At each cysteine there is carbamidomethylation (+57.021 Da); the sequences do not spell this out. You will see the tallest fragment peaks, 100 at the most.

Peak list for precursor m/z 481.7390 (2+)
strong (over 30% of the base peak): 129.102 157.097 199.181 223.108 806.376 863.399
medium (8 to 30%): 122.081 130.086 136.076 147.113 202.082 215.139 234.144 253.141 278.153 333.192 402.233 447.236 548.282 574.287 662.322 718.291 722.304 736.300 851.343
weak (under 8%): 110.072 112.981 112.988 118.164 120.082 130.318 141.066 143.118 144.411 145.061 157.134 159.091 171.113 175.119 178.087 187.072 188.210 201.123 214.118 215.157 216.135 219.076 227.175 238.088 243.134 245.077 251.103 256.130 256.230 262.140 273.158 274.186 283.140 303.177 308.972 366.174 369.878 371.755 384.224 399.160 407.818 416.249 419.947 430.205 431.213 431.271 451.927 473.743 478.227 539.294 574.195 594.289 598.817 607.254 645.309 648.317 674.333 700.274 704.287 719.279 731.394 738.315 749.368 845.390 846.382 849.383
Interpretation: VGGSNTNWK - 99%
Chemical formula: C41H63N13O14
Theoretical neutral mass: 961.4617 Da
Precursor error: +1.8 ppm
Share of listed intensity explained: 43%
Backbone bonds with an ion: 8 of 8
From protein: Replication protein A 70 kDa DNA-binding subunit (RPA1, P27694)
Residues: 435-443
Measured neutral mass: 961.463 Da
Residues whose order the peaks leave open: none
Matched peaks:
ion	m/z
a(2)	129.102
y(1)-17	130.086
int. GS	145.061
y(1)	147.113
b(2)	157.097
immonium W	159.091
int. SN	202.082
b(3)	214.118
b(4)-18	283.140
y(2)	333.192
y(6)-18(2+)	366.174
y(3)-17	430.205
y(3)	447.236
y(4)	548.282
y(5)	662.322
y(7)	806.376
y(8)-18	845.390
y(8)-17	846.382
y(8)	863.399

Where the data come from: Source organism: Homo sapiens. These are HCD spectra.